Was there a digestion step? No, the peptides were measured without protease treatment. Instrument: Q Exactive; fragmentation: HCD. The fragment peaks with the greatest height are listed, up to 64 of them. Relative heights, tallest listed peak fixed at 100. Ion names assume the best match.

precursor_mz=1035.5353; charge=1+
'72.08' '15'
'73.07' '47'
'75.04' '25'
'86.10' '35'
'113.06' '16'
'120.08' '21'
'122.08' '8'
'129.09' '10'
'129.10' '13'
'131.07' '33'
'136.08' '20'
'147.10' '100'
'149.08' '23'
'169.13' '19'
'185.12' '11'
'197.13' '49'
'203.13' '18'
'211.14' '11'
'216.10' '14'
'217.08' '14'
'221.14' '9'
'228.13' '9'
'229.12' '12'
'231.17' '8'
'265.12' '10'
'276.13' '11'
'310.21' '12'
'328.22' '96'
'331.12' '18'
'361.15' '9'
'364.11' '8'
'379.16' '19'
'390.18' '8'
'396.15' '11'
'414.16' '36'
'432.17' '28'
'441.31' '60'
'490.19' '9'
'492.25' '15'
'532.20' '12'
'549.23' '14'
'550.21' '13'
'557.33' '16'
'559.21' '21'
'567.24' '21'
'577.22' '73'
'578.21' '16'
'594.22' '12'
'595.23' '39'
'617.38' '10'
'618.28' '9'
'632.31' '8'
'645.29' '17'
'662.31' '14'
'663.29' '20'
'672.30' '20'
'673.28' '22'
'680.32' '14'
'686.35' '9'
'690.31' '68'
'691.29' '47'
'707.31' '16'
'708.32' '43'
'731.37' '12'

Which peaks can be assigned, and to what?
72.08 [imm. V]; 86.10 [imm. L/I]; 136.08 [imm. Y]; 169.13 [int(PV-CO)]; 197.13 [int(PV)]; 211.14 [int(LP)]; 216.10 [int(NT)]; 217.08 [b2+]; 231.17 [y2+]; 265.12 [int(TY)]; 310.21 [y3-H2O+]; 328.22 [y3+]; 331.12 [b3+]; 361.15 [int(NTY-H2O)]; 379.16 [int(NTY)]; 414.16 [b4-H2O+]; 432.17 [b4+]; 441.31 [y4+]; 492.25 [int(NTYL)]; 567.24 [a5+]; 577.22 [b5-H2O+]; 578.21 [b5-NH3+]; 595.23 [b5+]; 690.31 [b6-H2O+]; 691.29 [b6-NH3+]; 708.32 [b6+]

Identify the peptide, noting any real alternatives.
SENTYLPVL (0.99)

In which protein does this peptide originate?
Ubiquitin-protein ligase E3C (UBE3C, Q15386), residues 177 to 185.

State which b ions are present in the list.
b2, b3, b4, b5 and b6.

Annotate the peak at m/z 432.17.
That's b4+ at m/z 432.17, in other words the first 4 residues (SENT), charge 1+.

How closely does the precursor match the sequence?
That is an error of -0.4 ppm, since the calculated m/z is 1035.5357.